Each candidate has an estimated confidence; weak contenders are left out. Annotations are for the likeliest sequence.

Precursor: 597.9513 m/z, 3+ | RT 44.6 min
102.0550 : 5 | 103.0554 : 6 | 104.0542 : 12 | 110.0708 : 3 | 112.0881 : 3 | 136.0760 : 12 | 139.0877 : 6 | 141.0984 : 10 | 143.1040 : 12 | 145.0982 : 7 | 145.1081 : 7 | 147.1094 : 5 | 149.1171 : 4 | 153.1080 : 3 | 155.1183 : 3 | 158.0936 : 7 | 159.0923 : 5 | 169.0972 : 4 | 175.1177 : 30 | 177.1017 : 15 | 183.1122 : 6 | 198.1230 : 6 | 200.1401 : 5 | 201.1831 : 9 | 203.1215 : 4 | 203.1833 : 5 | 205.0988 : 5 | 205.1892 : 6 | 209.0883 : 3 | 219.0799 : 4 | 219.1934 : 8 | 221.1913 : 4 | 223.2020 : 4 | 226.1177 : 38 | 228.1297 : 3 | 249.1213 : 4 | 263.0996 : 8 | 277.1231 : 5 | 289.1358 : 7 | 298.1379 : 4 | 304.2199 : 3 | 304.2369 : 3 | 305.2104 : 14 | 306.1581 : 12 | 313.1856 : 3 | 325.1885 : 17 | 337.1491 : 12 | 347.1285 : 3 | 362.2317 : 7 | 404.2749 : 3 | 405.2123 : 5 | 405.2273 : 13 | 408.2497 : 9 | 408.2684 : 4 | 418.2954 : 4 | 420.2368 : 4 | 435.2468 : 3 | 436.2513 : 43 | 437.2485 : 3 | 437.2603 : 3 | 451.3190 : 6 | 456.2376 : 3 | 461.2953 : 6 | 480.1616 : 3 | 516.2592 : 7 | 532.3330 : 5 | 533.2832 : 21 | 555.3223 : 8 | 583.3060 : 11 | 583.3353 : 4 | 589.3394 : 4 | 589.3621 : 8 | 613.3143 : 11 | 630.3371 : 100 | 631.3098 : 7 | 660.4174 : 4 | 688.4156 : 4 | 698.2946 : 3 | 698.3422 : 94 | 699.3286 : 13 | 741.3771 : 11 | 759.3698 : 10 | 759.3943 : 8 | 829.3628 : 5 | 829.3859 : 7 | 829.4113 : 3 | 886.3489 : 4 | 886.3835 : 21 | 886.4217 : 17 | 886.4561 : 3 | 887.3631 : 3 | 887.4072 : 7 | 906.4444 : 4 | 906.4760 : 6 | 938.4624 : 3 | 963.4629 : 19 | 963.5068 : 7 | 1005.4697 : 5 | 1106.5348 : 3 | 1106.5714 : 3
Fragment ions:
ion	m/z
y1	175.1177
y2	306.1581
y3	405.2273
y3²⁺	203.1215
y4	533.2832
y5	630.3371
y6	759.3698
y7	906.4444
y8	963.4629
b1	436.2513
b3	698.3422
b4	829.3859
b5	886.4217
y1-NH3	158.0936
y2-NH3	289.1358
y4-NH3	516.2592
y5-NH3	613.3143
y6-H2O	741.3771
a2	555.3223
internal PQ-CO	198.1230
internal PQ	226.1177
internal FD	263.0996
internal PQV	325.1885
immonium E	102.0550
immonium M	104.0542
cleaved tag	305.2104
Top hit: [+304.2054]-MFDMGFEPQVMR
Certainty: confident, 99%
Close rivals: nothing close
PTMs: an iTRAQ 8-plex tag on the N-terminus
Chemical formula: C72[13C]7H122N19[15N]O21S3
Theoretical neutral mass: 1790.8461 Da
Precursor mass error: -7.8 ppm
Intensity explained: 56%
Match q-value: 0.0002
Source protein: Probable ATP-dependent RNA helicase DDX46 (DDX46, A0ABI7ZQW6)
Protein's organism: Felis catus
Precursor neutral mass: 1790.832 Da
Residues the ladder does not order: F2-D3

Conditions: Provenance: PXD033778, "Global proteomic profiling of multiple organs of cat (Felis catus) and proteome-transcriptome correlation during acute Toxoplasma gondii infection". Species sampled: Felis catus. Proteins were cut into peptides with trypsin. MS/MS acquired on TripleTOF 5600.